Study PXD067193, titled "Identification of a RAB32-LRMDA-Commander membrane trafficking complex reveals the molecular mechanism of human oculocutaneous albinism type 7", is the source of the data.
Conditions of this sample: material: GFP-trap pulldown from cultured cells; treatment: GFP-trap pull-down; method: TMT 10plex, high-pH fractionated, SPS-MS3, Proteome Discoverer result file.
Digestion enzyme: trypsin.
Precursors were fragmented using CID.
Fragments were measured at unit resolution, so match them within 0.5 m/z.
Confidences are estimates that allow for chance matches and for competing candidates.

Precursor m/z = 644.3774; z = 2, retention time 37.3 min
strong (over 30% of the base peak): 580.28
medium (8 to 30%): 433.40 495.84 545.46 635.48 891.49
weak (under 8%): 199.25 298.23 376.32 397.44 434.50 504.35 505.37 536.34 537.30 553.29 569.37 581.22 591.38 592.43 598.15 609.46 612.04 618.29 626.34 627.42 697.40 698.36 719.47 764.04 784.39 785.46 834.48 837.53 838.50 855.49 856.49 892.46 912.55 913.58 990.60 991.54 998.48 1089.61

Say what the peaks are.
y1 +K(+229.16) (376.32) | y2 +G (433.40) | y3 +A (504.35) | y4 +S (591.38) | y5 +Q (719.47) | y6 +D (834.48) | y7 +G (891.49) | y8 +V (990.60) | y8++ (495.84) | y9++ +V (545.46) | b3 +VVV (298.23) | b4 +V (397.44) | b6 +GD (569.37) | b7 +Q (697.40) | b8 +S (784.39) | b9 +A (855.49) | b10 +G (912.55) | precursor-H2O++ (635.48) | y2 iso1 (434.50) | y3 iso1 (505.37) | y4 iso1 (592.43) | b7 iso1 (698.36) | b8 iso1 (785.46) | b9 iso1 (856.49) | y7 iso1 (892.46) | b10 iso1 (913.58) | y8 iso1 (991.54)

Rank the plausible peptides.
VVVVGDQSAGK(+229.16)
Match confidence: 99%

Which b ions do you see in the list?
b3, b4, b6, b7, b8, b9 and b10.

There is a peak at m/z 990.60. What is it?
The peak at m/z 990.60 is assigned to y8, which represents the last 8 residues (VGDQSAGK), charge 1+.

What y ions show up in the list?
y1, y2, y3, y4, y5, y6, y7, y8 and y9.